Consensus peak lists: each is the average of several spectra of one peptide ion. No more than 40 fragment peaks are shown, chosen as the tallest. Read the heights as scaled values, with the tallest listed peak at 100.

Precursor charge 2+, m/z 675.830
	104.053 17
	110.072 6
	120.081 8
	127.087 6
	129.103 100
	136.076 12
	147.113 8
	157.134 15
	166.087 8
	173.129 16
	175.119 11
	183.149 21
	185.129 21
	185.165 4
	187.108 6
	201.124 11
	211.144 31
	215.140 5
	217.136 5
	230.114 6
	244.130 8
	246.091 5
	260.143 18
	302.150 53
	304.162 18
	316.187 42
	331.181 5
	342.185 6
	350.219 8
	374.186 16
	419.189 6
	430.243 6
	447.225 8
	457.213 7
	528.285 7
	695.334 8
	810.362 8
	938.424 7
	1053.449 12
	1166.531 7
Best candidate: IALDQDYIDER [almost certain, 99%]
Mods: none
Elemental formula: C58H91N15O22
Matched intensity: 22%
Bonds covered: 8 of 10
Annotated peaks: y1 = 175.119, y2 = 304.162, y3 = 419.189, y5 = 695.334, y6 = 810.362, y7 = 938.424, y8 = 1053.449, y9 = 1166.531, b2 = 185.129, a2 = 157.134, Y immonium = 136.076

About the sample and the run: Organism(s): Escherichia coli. Fragmentation type: HCD.